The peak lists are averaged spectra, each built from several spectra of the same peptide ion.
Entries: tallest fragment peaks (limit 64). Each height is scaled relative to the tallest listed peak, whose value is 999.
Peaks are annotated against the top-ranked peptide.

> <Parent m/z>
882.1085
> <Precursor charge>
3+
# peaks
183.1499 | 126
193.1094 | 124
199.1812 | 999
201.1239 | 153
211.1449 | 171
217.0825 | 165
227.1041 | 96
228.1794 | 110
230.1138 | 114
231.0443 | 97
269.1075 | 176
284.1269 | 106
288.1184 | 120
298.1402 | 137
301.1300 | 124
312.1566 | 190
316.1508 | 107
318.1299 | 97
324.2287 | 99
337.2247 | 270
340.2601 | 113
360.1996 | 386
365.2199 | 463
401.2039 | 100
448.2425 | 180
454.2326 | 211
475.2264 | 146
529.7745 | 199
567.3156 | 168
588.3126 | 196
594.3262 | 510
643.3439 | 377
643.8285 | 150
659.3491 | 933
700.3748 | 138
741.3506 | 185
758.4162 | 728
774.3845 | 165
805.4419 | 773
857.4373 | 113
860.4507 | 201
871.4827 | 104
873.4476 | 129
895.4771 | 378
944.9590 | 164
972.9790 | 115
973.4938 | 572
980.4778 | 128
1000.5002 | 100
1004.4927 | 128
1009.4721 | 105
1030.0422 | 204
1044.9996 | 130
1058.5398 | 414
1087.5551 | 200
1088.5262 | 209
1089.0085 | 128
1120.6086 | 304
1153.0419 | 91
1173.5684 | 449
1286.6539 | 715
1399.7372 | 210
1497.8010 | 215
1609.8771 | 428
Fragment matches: 360.1996 y3 +NAR, 475.2264 y4 +D, 588.3126 y5 +L, 659.3491 y6 +A, 758.4162 y7 +V, 895.4771 y8 +H, 448.2425 y8++, 1058.5398 y9 +Y, 529.7745 y9++, 1173.5684 y10 +D, 1286.6539 y11 +L, 643.8285 y11++, 1399.7372 y12 +I, 700.3748 y12++, 1609.8771 y14 +PL, 805.4419 y14++, 1009.4721 y15++ +C[Glutathione], 1044.9996 y16++ +A, 1153.0419 y18++ +SE, 340.2601 b3 +LLL, 199.1812 a2, 183.1499 int. PL-CO, 201.1239 int. LS, 211.1449 int. PL, 217.0825 int. SE, 288.1184 int. SEA, 301.1300 int. YH, 324.2287 int. PLI, 401.2039 int. LSEA
Peptide: LLLSEAC[Glutathione]PLILDYHVALDNAR (confidence 0.99)
Mods: glutathionylation on C7; Calculated mass: 2643.3037 Da; Explained intensity: 57%; Backbone bonds with an ion: 14 of 20; Order not fixed by the main ion series: S4-E5, P8-L9, N19-R21

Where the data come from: Source organism: Escherichia coli. These are HCD spectra.